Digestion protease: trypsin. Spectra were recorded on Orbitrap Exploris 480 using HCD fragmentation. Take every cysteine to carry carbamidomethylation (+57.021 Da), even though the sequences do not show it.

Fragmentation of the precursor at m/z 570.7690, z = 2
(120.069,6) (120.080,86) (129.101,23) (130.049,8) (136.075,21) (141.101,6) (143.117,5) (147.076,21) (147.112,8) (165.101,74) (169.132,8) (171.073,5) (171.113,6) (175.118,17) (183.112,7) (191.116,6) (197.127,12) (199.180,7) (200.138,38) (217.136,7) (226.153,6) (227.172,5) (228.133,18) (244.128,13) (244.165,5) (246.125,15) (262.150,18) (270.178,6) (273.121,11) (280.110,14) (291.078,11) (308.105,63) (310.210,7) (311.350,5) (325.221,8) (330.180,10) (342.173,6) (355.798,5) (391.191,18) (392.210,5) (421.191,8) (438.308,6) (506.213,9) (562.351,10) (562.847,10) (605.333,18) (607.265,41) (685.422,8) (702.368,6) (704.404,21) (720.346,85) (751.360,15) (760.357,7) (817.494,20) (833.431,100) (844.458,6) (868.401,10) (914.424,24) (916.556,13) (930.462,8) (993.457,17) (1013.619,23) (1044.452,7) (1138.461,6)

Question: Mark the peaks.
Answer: y1 +R 175.118 | y2 +S 262.150 | y3 +E 391.191 | y4 +D 506.213 | y5 +T 607.265 | y6 +I 720.346 | y7 +I 833.431 | y8 +C 993.457 | b2 +FC 308.105 | b3 +I 421.191 | a2 280.110 | immonium F 120.080

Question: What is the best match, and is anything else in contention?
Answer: FCIITDESR - high, 99%

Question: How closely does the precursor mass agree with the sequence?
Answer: Error -4.1 ppm vs. calculated m/z 570.7713.

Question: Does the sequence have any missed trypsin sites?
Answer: Zero missed sites.

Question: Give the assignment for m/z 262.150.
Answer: The ion y2 accounts for m/z 262.150: the last 2 residues (SR), charge 1+.

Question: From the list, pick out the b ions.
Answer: b2 and b3.